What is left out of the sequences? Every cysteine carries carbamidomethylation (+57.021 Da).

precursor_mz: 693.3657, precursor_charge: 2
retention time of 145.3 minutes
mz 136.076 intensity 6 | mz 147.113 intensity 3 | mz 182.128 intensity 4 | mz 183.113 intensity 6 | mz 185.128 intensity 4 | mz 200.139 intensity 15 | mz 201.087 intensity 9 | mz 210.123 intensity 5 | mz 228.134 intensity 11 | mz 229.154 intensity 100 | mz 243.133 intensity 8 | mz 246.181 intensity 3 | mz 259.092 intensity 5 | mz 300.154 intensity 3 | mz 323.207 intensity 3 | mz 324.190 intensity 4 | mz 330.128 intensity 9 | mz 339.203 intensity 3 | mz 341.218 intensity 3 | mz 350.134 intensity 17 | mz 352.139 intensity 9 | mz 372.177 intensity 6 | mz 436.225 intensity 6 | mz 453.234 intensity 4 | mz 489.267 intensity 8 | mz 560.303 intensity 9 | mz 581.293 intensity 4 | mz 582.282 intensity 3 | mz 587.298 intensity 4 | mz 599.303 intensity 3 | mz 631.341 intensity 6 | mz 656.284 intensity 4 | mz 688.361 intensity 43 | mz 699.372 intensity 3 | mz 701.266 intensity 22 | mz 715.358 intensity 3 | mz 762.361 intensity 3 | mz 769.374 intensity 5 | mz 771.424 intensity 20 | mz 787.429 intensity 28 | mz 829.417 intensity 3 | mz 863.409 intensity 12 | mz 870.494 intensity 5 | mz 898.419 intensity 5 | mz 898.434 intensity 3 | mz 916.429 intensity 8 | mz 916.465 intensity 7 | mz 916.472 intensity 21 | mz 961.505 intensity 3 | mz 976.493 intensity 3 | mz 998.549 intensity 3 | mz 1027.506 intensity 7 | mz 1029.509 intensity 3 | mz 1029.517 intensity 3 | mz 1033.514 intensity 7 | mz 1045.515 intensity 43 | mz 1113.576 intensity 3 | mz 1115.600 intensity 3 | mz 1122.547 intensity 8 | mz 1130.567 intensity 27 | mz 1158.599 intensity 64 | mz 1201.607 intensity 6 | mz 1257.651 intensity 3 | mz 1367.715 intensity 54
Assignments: 147.113 y1, 246.181 y2, 489.267 y5, 560.303 y6, 631.341 y7, 688.361 y8, 787.429 y9, 916.472 y10, 1045.515 y11, 1158.599 y12, 228.134 b2, 341.218 b3, 599.303 b5, 229.154 y2-NH3, 1027.506 y11-H2O, 210.123 b2-H2O, 323.207 b3-H2O, 324.190 b3-NH3, 453.234 b4-NH3, 581.293 b5-H2O, 582.282 b5-NH3, 1122.547 b12-H2O, 200.139 a2, 243.133 internal-IE, 259.092 internal-EE, 372.177 internal-IEE
First choice: QVIEEVGAAGGEVK [0.99]
PTMs: none
Formula: C59H100N16O22
Matched intensity: 58%
Cleavages seen: 10 of 13
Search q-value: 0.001
Precursor neutral mass: 1384.717 Da
Residues whose order the peaks leave open: Q1-V2, G10-E12

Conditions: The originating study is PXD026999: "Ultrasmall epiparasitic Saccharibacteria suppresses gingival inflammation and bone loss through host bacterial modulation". The sample was obtained from Schaalia odontolytica. Sample conditions: material: cell wall; medium: brain heart infusion (BHI) broth; time: 24 h growth; extract: mutanolysin-released cell wall proteins. For digestion, trypsin was used. Instrument = Orbitrap Fusion.